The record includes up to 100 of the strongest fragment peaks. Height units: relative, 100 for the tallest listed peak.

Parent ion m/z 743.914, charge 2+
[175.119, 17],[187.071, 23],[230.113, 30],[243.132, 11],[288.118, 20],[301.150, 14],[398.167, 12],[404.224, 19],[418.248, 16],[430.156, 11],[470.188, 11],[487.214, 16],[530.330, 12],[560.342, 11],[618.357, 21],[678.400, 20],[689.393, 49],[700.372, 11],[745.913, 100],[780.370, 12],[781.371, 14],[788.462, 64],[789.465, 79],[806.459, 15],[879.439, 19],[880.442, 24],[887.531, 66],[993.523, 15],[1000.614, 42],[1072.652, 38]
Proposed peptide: GETQALVVATLGTAR
Posterior probability: 0.99
Calculated monoisotopic mass: 1485.8151 Da
Backbone bonds with an ion: 9 of 14
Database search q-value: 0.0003
Observed mass: 1485.813 Da
Ion assignments: y1 175.119, b2 187.071, TQ internal 230.113, b3 288.118, TQA internal 301.150, b4-H2O 398.167, y4 404.224, b5-NH3 470.188, b5 487.214, y6 618.357, y7 689.393, y8 788.462, y9 887.531, y10 1000.614

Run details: Conditions of this sample: material: biological traces on historical clothing; extract: SDS-PAGE single band, trypsin digest. Digest: trypsin. Spectra were acquired on Orbitrap Astral.